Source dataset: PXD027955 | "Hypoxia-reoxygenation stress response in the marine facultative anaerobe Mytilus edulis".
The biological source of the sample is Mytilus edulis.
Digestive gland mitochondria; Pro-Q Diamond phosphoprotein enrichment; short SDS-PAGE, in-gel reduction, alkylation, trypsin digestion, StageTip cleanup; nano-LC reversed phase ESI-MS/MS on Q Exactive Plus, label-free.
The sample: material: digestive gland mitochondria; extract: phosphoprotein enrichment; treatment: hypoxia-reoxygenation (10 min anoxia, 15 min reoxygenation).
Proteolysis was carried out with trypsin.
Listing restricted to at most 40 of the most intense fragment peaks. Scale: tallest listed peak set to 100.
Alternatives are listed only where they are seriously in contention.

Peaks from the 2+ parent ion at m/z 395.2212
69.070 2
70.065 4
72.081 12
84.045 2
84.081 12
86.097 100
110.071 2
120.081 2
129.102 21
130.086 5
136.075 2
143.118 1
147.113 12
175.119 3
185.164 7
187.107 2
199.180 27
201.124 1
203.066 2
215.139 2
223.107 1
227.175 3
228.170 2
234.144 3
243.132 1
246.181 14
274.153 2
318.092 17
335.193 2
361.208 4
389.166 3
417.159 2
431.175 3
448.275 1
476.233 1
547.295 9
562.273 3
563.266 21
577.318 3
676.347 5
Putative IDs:
1) LISDDVK	99%
PTMs: none
Chemical formula: C34H60N8O13
Monoisotopic mass: 788.4280 Da
Mass error: -0.2 ppm
Matched intensity: 82%
Measured neutral mass: 788.428 Da
Labelled peaks: 147.113 y1, 246.181 y2, 361.208 y3, 476.233 y4, 563.266 y5, 676.347 y6, 227.175 b2, 129.102 y1-H2O, 130.086 y1-NH3, 228.170 y2-H2O, 199.180 a2, 201.124 int. IS, 203.066 int. SD, 318.092 int. SDD, 417.159 int. SDDV, 431.175 int. ISDD, 72.081 immonium V, 84.081 immonium K-NH3, 86.097 immonium L/I